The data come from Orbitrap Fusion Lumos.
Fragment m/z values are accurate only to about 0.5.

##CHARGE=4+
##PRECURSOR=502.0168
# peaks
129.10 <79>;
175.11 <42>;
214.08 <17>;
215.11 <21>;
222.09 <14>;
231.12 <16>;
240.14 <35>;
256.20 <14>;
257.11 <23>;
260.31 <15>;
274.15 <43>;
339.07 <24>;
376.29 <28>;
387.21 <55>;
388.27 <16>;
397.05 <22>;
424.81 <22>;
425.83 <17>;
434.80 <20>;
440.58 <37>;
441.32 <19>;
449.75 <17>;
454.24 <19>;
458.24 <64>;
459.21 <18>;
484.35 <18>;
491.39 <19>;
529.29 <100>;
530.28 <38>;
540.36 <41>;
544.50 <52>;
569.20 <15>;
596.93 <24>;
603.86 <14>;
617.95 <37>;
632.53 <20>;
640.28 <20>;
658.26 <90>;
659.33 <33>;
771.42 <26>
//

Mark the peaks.
175.11 -> y1 +R, 274.15 -> y2 +V, 387.21 -> y3 +I, 458.24 -> y4 +A, 529.29 -> y5 +A, 658.26 -> y6 +E, 771.42 -> y7 +I, 240.14 -> b2 +[-17.0265]-QK, 339.07 -> b3 +V, 454.24 -> b4 +D, 569.20 -> b5 +D, 617.95 -> b10(2+), 540.36 -> b14(3+), 257.11 -> y2-17, 640.28 -> y6-18, 222.09 -> b2-18, 441.32 -> y11(3+) or y4-17, 388.27 -> y3 isotope, 459.21 -> y4 isotope, 530.28 -> y5 isotope, 659.33 -> y6 isotope

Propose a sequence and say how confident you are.
[-17.0265]-QKVDDDRKHEIEAAIVR [99%]

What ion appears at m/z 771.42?
At m/z 771.42 the ion is y7, which denotes the last 7 residues (IEAAIVR), charge 1+.

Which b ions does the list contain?
b2, b3, b4, b5, b10 and b14.